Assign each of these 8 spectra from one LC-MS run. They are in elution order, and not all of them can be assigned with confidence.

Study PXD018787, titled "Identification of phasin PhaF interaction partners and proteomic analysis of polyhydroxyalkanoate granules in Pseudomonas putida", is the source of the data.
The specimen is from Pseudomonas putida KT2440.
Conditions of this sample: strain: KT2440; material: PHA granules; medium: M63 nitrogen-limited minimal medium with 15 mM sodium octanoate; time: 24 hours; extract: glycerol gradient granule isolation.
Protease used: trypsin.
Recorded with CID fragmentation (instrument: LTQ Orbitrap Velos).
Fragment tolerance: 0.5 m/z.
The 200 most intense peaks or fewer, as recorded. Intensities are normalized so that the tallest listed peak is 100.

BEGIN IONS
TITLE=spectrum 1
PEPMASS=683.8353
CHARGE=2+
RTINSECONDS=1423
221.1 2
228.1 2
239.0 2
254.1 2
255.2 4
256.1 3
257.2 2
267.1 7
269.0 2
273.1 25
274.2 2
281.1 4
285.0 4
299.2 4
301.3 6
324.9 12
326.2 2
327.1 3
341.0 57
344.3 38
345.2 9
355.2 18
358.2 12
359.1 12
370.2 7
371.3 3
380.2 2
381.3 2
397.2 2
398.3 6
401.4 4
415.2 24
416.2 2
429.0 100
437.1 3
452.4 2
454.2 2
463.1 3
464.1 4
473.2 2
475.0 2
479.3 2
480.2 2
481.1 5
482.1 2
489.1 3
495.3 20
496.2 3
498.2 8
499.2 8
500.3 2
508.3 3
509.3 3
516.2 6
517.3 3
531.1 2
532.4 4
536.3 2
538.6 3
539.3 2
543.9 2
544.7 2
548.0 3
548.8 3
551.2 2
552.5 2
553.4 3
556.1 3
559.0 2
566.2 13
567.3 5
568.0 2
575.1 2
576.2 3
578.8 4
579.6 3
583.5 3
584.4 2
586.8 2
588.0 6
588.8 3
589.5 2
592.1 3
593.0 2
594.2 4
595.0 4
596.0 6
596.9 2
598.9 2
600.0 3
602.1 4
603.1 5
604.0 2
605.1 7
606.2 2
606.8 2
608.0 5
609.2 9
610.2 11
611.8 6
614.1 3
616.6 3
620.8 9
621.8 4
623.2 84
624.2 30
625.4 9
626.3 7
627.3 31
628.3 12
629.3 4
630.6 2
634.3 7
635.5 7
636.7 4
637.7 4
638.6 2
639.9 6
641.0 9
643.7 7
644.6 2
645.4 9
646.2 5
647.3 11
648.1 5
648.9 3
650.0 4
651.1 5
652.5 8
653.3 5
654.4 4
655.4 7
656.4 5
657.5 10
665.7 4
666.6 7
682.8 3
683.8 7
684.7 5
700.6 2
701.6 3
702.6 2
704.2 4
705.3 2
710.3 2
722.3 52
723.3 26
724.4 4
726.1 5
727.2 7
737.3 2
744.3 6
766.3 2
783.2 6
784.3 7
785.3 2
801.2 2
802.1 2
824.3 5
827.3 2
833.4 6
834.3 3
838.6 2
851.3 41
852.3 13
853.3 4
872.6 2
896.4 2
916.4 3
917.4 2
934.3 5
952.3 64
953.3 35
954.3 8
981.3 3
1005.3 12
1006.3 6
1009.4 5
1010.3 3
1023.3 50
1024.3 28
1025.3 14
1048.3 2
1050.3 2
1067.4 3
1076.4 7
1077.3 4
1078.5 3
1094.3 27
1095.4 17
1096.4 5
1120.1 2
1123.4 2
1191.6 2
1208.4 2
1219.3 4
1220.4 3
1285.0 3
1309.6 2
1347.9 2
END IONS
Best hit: [Carbamidomethyl]-TNAATEVGAHGGPK, 0.60
Marked peaks: 273.1 b(2) | 301.3 y(3) | 327.1 b(3)-NH3 | 341.0 y(4)-NH3 | 344.3 b(3) | 358.2 y(4) | 397.2 b(4)-H2O | 415.2 b(4) | 416.2 b(4) iso1 | 495.3 y(5) | 496.2 y(5) iso1 | 498.2 b(5)-H2O | 516.2 b(5) | 517.3 b(5) iso1 | 566.2 y(6) | 567.3 y(6) iso1 | 623.2 y(7) | 624.2 y(7) iso1 | 627.3 b(6)-H2O | 645.4 b(6) | 722.3 y(8) | 723.3 y(8) iso1 | 744.3 b(7) | 783.2 b(8)-H2O | 784.3 b(8)-NH3 | 785.3 b(8)-NH3 iso1 | 851.3 y(9) | 852.3 y(9) iso1 | 952.3 y(10) | 953.3 y(10) iso1 | 1009.4 b(10) | 1010.3 b(10) iso1 | 1023.3 y(11) | 1024.3 y(11) iso1 | 1094.3 y(12) | 1095.4 y(12) iso1 | 1123.4 b(12)

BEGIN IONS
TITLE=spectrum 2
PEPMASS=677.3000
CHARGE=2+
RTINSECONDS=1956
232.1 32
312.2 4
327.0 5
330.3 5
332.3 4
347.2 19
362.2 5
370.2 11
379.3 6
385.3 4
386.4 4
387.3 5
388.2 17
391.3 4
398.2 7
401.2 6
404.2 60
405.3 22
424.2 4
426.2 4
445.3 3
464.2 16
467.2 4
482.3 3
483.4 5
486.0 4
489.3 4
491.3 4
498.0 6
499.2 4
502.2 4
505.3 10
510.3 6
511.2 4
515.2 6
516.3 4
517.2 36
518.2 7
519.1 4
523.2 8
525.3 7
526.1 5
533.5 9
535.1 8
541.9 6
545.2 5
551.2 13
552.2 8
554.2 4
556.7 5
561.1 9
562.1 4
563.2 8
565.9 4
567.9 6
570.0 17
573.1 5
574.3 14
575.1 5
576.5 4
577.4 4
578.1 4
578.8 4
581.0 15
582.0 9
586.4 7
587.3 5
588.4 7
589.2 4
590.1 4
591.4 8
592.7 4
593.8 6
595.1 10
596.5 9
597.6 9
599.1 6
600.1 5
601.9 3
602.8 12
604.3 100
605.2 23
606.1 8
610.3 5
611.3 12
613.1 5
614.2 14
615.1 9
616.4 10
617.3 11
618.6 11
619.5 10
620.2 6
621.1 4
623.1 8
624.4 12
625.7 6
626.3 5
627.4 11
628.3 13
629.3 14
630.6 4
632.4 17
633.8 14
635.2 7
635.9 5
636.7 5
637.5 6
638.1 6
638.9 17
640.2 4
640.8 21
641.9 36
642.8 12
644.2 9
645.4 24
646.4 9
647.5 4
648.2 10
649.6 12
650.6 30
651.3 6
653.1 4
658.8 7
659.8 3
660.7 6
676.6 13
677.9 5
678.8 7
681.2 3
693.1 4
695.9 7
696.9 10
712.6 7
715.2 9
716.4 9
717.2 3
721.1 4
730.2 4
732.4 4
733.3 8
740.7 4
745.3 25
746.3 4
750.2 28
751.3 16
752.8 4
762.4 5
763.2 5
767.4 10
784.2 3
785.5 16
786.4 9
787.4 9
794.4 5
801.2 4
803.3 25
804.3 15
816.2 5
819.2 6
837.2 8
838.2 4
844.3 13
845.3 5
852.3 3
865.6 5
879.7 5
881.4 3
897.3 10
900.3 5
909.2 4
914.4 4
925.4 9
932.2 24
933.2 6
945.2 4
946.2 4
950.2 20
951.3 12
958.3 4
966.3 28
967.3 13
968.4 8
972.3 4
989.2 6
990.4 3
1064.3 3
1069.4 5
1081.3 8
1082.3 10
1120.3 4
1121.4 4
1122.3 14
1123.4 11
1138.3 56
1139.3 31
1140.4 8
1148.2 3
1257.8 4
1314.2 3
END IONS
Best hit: SQGDYQASIGN[Deamidated]GR, 0.98
Source protein: histidine kinase (PP_3761, Q88GG3)
Marked peaks: 232.1 y(2) | 347.2 y(3) | 370.2 b(4)-H2O | 388.2 b(4) | 404.2 y(4) | 405.3 y(4) iso1 | 517.2 y(5) | 518.2 y(5) iso1 | 523.2 a(5) | 551.2 b(5) | 570.0 y(11)++ | 604.3 y(6) | 605.2 y(6) iso1 | 633.8 y(12)++ | 733.3 b(7)-NH3 | 750.2 b(7) | 751.3 b(7) iso1 | 803.3 y(8) | 804.3 y(8) iso1 | 950.2 b(9) | 951.3 b(9) iso1 | 966.3 y(9) | 967.3 y(9) iso1 | 1122.3 b(11) | 1123.4 b(11) iso1 | 1138.3 y(11) | 1139.3 y(11) iso1

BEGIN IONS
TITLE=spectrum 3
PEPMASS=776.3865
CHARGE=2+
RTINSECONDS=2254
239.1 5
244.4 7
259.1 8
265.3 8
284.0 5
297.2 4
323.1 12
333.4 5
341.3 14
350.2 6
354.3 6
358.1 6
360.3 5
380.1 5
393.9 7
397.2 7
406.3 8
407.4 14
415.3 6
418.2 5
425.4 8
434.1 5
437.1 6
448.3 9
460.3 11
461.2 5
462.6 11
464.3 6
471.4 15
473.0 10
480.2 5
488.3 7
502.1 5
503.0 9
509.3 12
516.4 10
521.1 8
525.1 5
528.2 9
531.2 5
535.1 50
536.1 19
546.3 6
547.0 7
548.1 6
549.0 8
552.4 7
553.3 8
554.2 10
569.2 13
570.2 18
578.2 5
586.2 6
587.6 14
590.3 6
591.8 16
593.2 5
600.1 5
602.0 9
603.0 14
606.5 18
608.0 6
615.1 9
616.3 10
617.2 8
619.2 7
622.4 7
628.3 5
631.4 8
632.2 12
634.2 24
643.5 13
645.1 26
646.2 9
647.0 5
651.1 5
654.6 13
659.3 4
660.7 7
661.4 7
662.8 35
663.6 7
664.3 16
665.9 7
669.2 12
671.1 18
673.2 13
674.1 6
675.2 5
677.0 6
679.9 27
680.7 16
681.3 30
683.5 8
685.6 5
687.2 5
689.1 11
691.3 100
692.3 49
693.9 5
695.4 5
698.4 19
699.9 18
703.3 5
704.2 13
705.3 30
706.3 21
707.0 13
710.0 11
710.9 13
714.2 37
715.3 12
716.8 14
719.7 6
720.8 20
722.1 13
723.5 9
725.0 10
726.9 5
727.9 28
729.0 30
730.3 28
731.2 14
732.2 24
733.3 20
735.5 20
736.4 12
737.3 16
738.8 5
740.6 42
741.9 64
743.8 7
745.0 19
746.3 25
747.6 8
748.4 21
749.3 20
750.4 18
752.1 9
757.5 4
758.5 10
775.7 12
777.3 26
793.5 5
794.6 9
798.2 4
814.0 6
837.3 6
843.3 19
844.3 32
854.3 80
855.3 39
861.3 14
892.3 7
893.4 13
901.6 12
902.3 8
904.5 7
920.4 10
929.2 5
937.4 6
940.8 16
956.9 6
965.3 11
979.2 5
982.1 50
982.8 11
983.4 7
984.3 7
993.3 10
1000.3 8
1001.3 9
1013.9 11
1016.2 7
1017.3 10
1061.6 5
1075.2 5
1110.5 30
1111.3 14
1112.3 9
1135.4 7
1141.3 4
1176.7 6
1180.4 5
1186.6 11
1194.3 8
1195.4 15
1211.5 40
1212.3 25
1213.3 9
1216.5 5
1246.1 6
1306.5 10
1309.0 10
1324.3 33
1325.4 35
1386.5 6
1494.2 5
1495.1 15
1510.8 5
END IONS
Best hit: QVLTQQYGVE[Carbamidomethyl]SSR, 0.75
Marked peaks: 323.1 b(3)-H2O | 341.3 b(3) | 535.1 y(4) | 536.1 y(4) iso1 | 552.4 b(5)-H2O | 553.3 b(5)-NH3 | 570.2 b(5) | 606.5 y(10)++ | 634.2 y(5) | 662.8 y(11)++ | 681.3 b(6)-NH3 | 691.3 y(6) | 692.3 y(6) iso1 | 698.4 b(6) | 837.3 y(7)-NH3 | 843.3 b(7)-H2O | 844.3 b(7)-NH3 | 854.3 y(7) | 855.3 y(7) iso1 | 861.3 b(7) | 982.1 y(8) | 1110.5 y(9) | 1211.5 y(10) | 1212.3 y(10) iso1 | 1324.3 y(11)

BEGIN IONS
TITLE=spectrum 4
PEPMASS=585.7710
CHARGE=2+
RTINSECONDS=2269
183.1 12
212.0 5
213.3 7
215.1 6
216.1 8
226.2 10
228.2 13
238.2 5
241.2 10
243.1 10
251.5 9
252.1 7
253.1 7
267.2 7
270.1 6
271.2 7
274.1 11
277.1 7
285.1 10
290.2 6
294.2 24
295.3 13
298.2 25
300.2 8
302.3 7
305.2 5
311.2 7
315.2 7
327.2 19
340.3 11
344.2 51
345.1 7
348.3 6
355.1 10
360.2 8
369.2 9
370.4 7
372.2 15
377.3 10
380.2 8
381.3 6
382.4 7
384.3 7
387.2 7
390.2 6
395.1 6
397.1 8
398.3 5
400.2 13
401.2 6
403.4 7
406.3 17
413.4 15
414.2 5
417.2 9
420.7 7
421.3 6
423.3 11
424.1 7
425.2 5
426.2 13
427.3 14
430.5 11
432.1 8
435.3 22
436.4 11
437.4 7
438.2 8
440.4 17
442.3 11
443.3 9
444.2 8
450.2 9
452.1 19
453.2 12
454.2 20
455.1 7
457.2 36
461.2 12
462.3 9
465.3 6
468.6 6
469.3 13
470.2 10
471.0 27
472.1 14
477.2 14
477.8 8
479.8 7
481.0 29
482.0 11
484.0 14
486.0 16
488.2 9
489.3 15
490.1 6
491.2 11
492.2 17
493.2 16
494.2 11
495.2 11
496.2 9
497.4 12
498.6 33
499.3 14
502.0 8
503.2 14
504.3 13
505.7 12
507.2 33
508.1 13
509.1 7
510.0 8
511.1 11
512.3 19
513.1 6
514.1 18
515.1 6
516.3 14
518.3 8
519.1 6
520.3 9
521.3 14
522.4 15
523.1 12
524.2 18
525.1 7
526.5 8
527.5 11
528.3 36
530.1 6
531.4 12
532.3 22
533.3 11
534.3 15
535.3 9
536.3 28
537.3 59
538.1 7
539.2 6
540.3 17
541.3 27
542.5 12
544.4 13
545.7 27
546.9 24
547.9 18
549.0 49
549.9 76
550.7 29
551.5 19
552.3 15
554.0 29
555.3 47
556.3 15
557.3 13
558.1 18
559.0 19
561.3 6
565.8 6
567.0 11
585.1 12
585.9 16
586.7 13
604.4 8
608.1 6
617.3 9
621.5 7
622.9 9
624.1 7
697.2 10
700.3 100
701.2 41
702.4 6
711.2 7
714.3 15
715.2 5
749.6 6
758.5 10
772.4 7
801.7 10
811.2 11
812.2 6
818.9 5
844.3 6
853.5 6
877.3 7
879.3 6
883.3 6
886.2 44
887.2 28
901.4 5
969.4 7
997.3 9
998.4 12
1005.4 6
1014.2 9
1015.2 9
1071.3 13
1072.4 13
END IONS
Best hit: VGQE[Carbamidomethyl]GADYFK, 0.75
Marked peaks: 267.2 b(3)-H2O | 277.1 y(2)-NH3 | 285.1 b(3) | 294.2 y(2) | 454.2 b(4)-NH3 | 455.1 b(4)-NH3 iso1 | 457.2 y(3) | 528.3 b(5) | 555.3 y(4)-NH3 | 556.3 y(4)-NH3 iso1 | 700.3 y(6) | 701.2 y(6) iso1 | 714.3 b(7) | 715.2 b(7) iso1 | 877.3 b(8) | 886.2 y(7) | 887.2 y(7) iso1 | 1071.3 y(9)

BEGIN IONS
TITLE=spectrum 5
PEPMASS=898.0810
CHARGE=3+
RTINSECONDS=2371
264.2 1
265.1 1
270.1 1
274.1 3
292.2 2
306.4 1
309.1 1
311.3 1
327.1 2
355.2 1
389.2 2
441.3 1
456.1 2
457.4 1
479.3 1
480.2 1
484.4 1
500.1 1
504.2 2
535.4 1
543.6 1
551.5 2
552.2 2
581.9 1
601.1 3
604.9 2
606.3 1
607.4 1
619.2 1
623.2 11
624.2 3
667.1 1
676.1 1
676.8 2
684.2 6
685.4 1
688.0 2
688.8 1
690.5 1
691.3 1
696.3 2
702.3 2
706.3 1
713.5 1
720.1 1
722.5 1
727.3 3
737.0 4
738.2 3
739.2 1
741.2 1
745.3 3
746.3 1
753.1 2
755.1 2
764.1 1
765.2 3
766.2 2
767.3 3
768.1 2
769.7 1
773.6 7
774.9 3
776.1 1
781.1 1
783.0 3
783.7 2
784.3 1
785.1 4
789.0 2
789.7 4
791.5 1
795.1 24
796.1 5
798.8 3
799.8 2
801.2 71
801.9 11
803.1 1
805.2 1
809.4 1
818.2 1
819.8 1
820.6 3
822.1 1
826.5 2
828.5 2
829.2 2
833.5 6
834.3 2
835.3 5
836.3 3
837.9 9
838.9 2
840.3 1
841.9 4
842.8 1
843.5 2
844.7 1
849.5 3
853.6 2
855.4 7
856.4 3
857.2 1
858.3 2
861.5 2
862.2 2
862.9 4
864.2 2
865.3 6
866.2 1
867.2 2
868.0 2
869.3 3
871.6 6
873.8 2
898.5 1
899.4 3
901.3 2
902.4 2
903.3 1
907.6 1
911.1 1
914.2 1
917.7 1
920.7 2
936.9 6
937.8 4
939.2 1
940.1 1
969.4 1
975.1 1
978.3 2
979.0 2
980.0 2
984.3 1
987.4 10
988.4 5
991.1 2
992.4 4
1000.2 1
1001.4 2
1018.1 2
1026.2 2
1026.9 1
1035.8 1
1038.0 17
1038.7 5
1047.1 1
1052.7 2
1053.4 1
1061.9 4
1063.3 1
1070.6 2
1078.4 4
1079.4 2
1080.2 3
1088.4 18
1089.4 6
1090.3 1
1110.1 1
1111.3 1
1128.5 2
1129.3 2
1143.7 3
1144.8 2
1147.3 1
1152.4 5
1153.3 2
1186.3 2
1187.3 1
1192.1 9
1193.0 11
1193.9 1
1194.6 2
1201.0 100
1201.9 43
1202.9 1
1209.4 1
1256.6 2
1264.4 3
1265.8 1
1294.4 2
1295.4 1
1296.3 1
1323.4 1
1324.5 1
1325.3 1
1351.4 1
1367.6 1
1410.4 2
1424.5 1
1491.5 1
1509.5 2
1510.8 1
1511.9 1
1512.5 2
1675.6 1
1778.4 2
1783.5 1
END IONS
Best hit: QYPQTTTVVEGH[Carbamidomethyl]TDSVGPDAYNQK, 0.65 or QYPQTTTVVEGHTD[Carbamidomethyl]SVGPDAYNQK, 0.10 or QYPQTTTVVE[Carbamidomethyl]GHTDSVGPDAYNQK, 0.10
These differ only in where the modification sits.
Source protein: Outer membrane porin F (oprF, Q88L46)
Marked peaks, assuming the first: 274.1 b(2)-H2O | 292.2 b(2) | 552.2 y(4) | 623.2 y(5) | 624.2 y(5) iso1 | 773.6 y(14)++ | 795.1 y(22)-H2O+++ | 801.2 y(22)+++ | 835.3 y(7) | 836.3 y(7) iso1 | 837.9 y(15)++ | 936.9 y(17)++ | 987.4 y(18)++ | 1038.0 y(19)++ | 1088.4 y(20)++ | 1192.1 y(22)-H2O++ | 1193.0 y(22)-NH3++ | 1201.0 y(22)++

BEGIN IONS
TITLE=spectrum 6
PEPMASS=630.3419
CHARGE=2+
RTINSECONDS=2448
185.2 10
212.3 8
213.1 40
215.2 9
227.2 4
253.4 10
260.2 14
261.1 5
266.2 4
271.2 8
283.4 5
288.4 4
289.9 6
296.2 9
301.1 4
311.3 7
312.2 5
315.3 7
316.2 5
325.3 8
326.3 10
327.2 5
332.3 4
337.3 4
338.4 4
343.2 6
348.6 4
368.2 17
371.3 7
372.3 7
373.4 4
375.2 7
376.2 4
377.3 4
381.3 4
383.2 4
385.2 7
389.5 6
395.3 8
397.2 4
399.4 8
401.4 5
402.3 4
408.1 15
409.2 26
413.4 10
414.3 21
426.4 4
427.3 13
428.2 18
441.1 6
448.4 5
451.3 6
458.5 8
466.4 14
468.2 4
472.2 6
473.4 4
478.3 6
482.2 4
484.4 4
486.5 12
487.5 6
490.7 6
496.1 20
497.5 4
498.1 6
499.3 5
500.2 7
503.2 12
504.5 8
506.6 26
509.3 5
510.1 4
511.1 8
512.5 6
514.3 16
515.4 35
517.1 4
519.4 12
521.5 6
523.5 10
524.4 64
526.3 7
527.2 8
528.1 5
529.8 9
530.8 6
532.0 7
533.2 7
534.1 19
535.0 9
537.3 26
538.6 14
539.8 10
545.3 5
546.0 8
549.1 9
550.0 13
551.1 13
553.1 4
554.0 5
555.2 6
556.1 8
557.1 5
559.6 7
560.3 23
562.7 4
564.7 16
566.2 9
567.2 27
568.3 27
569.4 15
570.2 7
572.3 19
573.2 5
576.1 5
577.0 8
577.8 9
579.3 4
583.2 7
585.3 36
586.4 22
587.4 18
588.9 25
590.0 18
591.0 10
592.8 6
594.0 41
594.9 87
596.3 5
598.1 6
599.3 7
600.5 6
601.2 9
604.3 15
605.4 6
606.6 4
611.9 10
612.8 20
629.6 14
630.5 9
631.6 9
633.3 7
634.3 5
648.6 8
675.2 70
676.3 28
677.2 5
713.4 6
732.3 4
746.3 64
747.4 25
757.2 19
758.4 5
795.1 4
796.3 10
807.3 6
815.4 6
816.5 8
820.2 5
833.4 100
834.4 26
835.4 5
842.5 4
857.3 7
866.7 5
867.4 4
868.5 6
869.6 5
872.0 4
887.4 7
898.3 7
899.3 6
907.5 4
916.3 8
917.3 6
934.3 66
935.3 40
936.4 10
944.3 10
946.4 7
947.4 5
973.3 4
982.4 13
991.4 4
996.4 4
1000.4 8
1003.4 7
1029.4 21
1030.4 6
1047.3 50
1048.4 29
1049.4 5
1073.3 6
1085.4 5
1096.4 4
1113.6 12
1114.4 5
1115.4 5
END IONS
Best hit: LVLTSAN[Deamidated]GQDIK, 0.98
Source protein: Flagellin (fliC, Q88ES5)
Marked peaks: 185.2 a(2) | 213.1 b(2) | 260.2 y(2) | 326.3 b(3) | 375.2 y(3) | 409.2 b(4)-H2O | 427.3 b(4) | 503.2 y(4) | 514.3 b(5) | 515.4 y(10)-H2O++ | 524.4 y(10)++ | 560.3 y(5) | 585.3 b(6) | 675.2 y(6) | 676.3 y(6) iso1 | 746.3 y(7) | 747.4 y(7) iso1 | 833.4 y(8) | 834.4 y(8) iso1 | 867.4 b(9)-H2O | 934.3 y(9) | 935.3 y(9) iso1 | 982.4 b(10)-H2O | 1000.4 b(10) | 1047.3 y(10) | 1048.4 y(10) iso1 | 1113.6 b(11)

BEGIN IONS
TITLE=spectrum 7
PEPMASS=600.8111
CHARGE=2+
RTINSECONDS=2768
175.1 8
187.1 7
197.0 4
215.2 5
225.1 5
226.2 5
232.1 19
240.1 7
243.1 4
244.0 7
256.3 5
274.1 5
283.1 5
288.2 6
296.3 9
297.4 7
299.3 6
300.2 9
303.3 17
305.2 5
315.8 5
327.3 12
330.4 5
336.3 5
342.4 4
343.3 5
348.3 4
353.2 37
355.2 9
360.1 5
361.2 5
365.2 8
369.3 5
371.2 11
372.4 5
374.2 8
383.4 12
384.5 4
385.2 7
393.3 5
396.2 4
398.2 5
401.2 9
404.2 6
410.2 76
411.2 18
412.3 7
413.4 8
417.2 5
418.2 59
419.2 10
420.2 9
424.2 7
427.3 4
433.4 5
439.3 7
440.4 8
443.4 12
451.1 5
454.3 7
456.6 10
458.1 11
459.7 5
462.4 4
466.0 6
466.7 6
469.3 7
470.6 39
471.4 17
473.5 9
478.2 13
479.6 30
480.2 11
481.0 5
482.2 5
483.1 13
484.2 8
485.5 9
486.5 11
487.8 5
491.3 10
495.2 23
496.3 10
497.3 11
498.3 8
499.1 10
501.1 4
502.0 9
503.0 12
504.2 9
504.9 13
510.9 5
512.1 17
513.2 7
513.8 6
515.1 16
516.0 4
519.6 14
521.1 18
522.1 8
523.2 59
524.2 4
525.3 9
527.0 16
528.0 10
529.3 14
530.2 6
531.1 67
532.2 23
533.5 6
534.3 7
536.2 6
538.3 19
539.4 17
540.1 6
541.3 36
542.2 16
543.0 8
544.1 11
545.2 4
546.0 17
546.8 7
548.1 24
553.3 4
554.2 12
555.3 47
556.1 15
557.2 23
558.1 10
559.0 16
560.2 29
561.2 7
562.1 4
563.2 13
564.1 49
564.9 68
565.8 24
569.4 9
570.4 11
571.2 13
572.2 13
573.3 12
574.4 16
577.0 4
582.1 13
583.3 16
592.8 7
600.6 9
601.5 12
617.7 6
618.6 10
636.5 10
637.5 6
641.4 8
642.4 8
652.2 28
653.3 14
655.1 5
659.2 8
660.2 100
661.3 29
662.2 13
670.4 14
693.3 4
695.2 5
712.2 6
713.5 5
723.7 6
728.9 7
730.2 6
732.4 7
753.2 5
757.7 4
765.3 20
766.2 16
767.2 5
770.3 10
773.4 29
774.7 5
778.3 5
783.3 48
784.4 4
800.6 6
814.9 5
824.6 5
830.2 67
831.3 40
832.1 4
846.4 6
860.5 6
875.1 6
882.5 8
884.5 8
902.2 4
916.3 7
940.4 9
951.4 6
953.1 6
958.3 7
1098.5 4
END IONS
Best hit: EIQGLELN[Deamidated]AGR, 0.99
Source protein: Outer-membrane porin D (oprQ, Q88R66)
Marked peaks: 175.1 y(1) | 232.1 y(2) | 243.1 b(2) | 303.3 y(3) | 353.2 b(3)-H2O | 371.2 b(3) | 410.2 b(4)-H2O | 418.2 y(4) | 419.2 y(4) iso1 | 479.6 y(9)++ | 523.2 b(5)-H2O | 531.1 y(5) | 532.2 y(5) iso1 | 541.3 b(5) | 542.2 b(5) iso1 | 652.2 b(6)-H2O | 653.3 b(6)-H2O iso1 | 660.2 y(6) | 661.3 y(6) iso1 | 670.4 b(6) | 765.3 b(7)-H2O | 773.4 y(7) | 783.3 b(7) | 784.4 b(7) iso1 | 830.2 y(8) | 831.3 y(8) iso1 | 951.4 b(9)-H2O | 958.3 y(9)

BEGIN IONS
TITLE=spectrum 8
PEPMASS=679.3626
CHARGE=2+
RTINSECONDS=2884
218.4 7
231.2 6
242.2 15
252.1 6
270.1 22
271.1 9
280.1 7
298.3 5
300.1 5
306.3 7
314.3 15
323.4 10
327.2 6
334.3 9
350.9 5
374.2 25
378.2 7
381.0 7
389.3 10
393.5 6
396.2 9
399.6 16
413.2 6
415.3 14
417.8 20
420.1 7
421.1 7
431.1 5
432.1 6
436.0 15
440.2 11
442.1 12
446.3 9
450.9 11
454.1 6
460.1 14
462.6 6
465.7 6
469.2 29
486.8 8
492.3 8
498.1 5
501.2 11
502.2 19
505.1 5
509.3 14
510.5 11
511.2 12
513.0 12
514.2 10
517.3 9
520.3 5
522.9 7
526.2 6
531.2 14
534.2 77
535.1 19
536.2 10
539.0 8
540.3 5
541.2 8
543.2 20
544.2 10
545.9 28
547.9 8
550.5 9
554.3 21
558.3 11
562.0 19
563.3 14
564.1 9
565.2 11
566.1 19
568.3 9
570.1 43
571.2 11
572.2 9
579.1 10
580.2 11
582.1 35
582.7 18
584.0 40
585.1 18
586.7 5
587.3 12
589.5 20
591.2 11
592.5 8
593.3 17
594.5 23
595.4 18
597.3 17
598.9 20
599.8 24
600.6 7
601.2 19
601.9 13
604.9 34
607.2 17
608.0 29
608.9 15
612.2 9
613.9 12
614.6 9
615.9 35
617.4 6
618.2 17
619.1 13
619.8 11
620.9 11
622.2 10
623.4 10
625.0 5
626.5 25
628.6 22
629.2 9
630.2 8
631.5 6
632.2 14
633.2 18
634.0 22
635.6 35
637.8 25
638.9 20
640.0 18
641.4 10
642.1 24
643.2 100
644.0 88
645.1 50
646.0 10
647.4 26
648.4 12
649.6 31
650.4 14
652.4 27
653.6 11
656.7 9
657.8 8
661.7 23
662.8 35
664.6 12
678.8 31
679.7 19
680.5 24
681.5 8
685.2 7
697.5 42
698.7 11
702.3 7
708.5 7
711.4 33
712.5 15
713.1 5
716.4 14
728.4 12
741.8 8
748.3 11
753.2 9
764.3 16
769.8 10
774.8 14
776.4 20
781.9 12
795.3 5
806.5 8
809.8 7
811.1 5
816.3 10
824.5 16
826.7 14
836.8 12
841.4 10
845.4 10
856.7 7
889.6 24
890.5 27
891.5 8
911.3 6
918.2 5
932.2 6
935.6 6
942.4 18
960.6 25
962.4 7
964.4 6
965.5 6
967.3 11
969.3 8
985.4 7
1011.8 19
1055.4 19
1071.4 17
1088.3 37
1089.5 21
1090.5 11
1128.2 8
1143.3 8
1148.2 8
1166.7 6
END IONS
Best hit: [Carbamidomethyl]-IVQALELC[Carbamidomethyl]AQR, 0.85
Source protein: Small ribosomal subunit protein uS4 (rpsD, Q88QL2)
Marked peaks: 242.2 a(2) | 252.1 b(2)-H2O | 270.1 b(2) | 374.2 y(3) | 469.2 b(4) | 534.2 y(4) | 535.1 y(4) iso1 | 647.4 y(5) | 648.4 y(5) iso1 | 711.4 b(6) | 712.5 b(6) iso1 | 776.4 y(6) | 806.5 b(7)-H2O | 824.5 b(7) | 1088.3 y(9) | 1089.5 y(9) iso1